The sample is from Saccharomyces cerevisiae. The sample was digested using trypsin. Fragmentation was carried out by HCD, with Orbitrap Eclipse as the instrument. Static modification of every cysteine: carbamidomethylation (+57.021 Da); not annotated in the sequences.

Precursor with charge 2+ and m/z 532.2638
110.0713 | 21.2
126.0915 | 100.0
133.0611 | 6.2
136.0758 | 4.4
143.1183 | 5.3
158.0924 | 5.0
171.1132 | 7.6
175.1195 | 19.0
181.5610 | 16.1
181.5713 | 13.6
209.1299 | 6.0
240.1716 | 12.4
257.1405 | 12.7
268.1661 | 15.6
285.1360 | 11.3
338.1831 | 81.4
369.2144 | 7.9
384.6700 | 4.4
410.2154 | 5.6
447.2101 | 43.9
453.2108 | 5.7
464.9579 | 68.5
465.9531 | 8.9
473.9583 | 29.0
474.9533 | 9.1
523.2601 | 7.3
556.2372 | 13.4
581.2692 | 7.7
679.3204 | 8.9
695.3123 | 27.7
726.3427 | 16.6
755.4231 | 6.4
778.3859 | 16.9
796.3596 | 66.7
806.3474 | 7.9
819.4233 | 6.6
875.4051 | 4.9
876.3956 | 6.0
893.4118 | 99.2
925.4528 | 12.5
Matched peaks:
- 175.1195: y1 +R
- 338.1831: y2 +Y
- 453.2108: y3 +D
- 581.2692: y4 +Q
- 695.3123: y5 +N
- 796.3596: y6 +T
- 893.4118: y7 +P
- 447.2101: y7 2+
- 268.1661: b2 +K(ac)P
- 369.2144: b3 +T
- 726.3427: b6 +NQD
- 158.0924: y1-NH3
- 875.4051: y7-H2O
- 143.1183: a1
- 240.1716: a2
- 523.2601: parent-H2O 2+
- 556.2372: int PTNQD
- 126.0915: K(ac)-NH3 immonium
- 136.0758: Y immonium
Interpretation: K(ac)PTNQDYR (moderate); alternatively (ac)-KPTNQDYR (very low)
Localization is not certain.
From protein: Chromatin structure-remodeling complex subunit RSC1 (RSC1, P53236)
Protein positions: 176-183
Precursor neutral mass: 1062.513 Da